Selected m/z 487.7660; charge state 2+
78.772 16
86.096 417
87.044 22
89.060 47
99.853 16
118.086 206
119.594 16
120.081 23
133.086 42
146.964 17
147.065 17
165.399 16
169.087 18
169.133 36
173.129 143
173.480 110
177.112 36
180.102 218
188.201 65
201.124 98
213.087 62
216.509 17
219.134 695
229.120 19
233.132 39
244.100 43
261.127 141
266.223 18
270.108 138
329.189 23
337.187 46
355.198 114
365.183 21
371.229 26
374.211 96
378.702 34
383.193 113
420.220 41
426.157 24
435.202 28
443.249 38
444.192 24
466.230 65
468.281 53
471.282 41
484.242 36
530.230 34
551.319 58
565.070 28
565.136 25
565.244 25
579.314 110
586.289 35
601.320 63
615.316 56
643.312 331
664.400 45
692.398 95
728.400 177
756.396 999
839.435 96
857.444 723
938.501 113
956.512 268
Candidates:
1) LM(+15.99)LPDGITV [99%]
Modifications: oxidation on M2
Molecular formula: C43H75N9O14S
Calculated mass: 973.5154 Da
Protein's organism: Homo sapiens
Neutral mass: 973.517 Da
Fragment annotation:
- b(7), 756.396
- b(8), 857.444
- y(2), 219.134
- immonium L/I, 86.096
- b(6), 643.312
- y(1), 118.086
- a(7), 728.400
- b(2), 261.127
- internal PDG, 270.108
- internal LPDG, 383.193
- b(6)-CH4SO, 579.314
- y(2)-H2O, 201.124
- b(3), 374.211
- b(8)-H2O, 839.435
- b(7)-CH4SO, 692.398
- y(6), 601.320
- internal PD, 213.087
- a(6), 615.316
- a(2), 233.132
- internal PDGIT, 484.242
- b(5), 586.289
- y(4)-H2O, 371.229

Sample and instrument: Sample origin: Homo sapiens. Sample conditions: run type: fraction series; strain: SK-N-MC expressing HLA-A*02:01; material: cells; health: Ewing sarcoma; treatment: untreated; extract: HLA class I peptides (bb7.2 immunoprecipitation); fraction: 4. The workflow contained no protease digestion step. The spectra were recorded on Orbitrap Fusion.